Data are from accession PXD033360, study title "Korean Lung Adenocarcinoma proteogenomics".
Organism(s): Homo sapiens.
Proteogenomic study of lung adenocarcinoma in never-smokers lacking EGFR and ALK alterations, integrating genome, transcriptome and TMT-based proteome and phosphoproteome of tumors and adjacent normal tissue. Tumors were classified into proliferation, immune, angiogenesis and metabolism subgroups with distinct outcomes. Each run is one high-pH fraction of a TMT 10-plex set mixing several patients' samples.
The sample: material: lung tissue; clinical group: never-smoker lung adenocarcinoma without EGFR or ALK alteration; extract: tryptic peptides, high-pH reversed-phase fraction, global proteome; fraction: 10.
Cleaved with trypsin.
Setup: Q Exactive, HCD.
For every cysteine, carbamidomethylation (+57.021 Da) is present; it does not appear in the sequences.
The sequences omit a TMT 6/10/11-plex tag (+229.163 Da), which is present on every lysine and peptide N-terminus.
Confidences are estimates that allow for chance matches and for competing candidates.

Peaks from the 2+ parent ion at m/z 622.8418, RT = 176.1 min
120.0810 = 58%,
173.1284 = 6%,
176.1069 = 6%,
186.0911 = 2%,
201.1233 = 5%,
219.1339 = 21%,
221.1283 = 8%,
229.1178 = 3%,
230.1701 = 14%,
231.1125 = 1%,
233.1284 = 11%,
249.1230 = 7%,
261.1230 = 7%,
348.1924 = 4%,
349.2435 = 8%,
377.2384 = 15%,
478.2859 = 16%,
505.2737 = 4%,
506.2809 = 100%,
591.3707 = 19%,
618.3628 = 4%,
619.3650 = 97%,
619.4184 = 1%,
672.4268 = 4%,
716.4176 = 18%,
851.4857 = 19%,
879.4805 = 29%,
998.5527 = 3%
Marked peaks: 219.1339 [y2], 377.2384 [b1], 506.2809 [b2], 619.3650 [b3], 716.4176 [b4], 879.4805 [b5], 201.1233 [y2-H2O], 348.1924 [y3-H2O], 349.2435 [a1], 478.2859 [a2], 591.3707 [a3], 851.4857 [a5], 221.1283 [internal-FT-CO], 231.1125 [internal-FT-H2O], 233.1284 [internal-PY-CO], 249.1230 [internal-FT], 261.1230 [internal-PY], 120.0810 [immonium F], 230.1701 [intact tag]
Peptide: FEIPYFTV (0.99)
PTMs: only the fixed ones
Elemental formula: C60[13C]4H90N9[15N]O15
Calculated monoisotopic mass: 1243.6692 Da
Intensity explained: 93%
Taxon: Homo sapiens
Measured neutral mass: 1243.669 Da
Specificity: one end was not made by the enzyme
Order not fixed by the main ion series: T7-V8